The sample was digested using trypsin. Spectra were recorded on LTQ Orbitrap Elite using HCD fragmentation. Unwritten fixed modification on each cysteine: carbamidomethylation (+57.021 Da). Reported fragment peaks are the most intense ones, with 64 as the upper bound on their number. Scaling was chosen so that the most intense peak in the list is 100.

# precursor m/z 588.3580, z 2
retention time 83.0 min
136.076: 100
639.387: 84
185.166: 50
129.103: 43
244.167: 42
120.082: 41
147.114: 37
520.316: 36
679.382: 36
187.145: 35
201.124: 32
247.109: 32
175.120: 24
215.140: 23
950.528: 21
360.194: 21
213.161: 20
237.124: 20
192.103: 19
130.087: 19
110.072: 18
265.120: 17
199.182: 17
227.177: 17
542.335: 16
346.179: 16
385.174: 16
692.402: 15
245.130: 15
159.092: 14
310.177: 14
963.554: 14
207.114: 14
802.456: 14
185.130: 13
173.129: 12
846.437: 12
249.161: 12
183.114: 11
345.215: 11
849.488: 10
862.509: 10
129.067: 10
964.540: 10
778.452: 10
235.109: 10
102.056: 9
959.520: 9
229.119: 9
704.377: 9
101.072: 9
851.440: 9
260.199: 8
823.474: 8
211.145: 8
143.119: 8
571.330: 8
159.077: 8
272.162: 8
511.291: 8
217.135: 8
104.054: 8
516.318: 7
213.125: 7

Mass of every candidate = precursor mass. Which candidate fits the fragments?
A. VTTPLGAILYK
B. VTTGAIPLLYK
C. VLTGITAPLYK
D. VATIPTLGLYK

Candidate C. Matched fragment ions of the b and y series: 3 for A, 3 for B, 7 for C and 3 for D.

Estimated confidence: firm
Explained peaks:
- y(1)-H2O, 129.10
- y(1)-NH3, 130.09
- imm Y, 136.08
- y(1), 147.11
- a(2), 185.17
- b(2), 213.16
- int. LTG, 272.16
- y(2), 310.18
- y(4), 520.32
- y(6), 692.40
- y(8), 862.51
- y(9), 963.55